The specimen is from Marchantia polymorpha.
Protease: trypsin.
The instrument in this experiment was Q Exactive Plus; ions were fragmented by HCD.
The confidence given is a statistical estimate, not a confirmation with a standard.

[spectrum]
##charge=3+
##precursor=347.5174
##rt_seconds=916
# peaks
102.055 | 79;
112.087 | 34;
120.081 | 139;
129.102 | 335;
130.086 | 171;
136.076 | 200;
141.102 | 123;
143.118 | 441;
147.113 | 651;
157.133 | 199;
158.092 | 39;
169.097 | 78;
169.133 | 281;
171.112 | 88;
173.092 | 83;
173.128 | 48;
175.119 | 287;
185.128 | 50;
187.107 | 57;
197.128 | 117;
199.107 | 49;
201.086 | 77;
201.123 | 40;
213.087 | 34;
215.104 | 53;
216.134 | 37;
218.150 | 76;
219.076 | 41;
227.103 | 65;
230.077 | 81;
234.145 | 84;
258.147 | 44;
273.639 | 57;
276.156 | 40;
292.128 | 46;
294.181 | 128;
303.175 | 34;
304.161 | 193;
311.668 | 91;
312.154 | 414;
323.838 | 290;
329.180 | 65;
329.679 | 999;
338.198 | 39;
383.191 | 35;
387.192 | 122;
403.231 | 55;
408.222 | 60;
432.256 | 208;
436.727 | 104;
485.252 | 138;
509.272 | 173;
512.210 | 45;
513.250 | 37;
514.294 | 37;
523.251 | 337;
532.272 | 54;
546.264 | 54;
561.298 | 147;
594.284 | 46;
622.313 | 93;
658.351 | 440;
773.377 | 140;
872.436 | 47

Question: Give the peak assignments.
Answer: 329.679 y5^2; 658.351 y5; 312.154 PVD internal; 323.838 y8^3; 175.119 y1; 432.256 y3; 304.161 y2; 561.298 y4; 773.377 y6; 485.252 y8^2; 141.102 a2; 387.192 y6^2; 436.727 y7^2; 102.055 immonium E; 169.097 b2; 158.092 y1-17; 383.191 b4; 112.087 immonium R-17

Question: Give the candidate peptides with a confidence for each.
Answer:
* APVDPEKER [near certain, 99%]